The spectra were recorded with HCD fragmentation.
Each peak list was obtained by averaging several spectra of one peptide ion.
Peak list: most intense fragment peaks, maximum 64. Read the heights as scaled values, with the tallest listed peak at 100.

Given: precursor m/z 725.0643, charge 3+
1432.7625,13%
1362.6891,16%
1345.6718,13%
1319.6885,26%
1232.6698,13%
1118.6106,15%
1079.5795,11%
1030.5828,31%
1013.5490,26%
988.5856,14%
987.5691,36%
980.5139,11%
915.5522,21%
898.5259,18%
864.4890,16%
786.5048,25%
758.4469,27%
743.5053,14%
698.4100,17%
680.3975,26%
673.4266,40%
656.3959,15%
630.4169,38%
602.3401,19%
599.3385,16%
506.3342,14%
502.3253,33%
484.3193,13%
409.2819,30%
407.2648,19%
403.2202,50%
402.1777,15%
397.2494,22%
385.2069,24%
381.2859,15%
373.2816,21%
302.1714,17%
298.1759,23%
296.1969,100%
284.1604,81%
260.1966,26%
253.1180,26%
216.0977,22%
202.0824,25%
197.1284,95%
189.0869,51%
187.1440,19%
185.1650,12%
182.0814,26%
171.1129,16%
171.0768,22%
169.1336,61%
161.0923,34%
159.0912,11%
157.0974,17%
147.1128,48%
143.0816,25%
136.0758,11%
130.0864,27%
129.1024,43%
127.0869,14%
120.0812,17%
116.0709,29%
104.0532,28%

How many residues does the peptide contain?
Residues: 19.

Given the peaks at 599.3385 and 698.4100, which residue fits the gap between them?
Difference 99.0715, in line with valine (V) (residue mass 99.0684).

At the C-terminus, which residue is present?
K, that is, lysine.

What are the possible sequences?
* STLTPVVISNMDEIK[Carbamyl]ELIK - 0.99

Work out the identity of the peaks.
104.05 → immonium M
129.10 → y(1)-H2O
130.09 → y(1)-NH3
147.11 → y(1)
161.09 → a(2)
169.13 → internal PV-CO
171.08 → b(2)-H2O
187.14 → y(3) 2+
189.09 → b(2)
197.13 → internal PV
202.08 → internal SN
260.20 → y(2)
284.16 → b(3)-H2O
296.20 → internal PVV
298.18 → internal TPV
302.17 → b(3)
373.28 → y(3)
385.21 → b(4)-H2O
397.25 → internal TPVV
403.22 → b(4)
409.28 → internal PVVI
484.32 → y(4)-H2O
502.33 → y(4)
599.34 → b(6)
656.40 → y(5)-NH3
673.43 → y(5)
680.40 → b(7)-H2O
698.41 → b(7)
786.50 → y(6)
898.53 → b(9)
915.55 → y(7)
1013.55 → y(8)-NH3
1030.58 → y(8)
1345.67 → y(11)-NH3
1362.69 → y(11)

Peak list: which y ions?
y1, y2, y3, y4, y5, y6, y7, y8 and y11.

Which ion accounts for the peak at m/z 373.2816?
The peak at m/z 373.2816 is the ion y(3), which here means the last 3 residues (LIK), charge 1+.

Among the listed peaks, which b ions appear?
b2, b3, b4, b6, b7 and b9.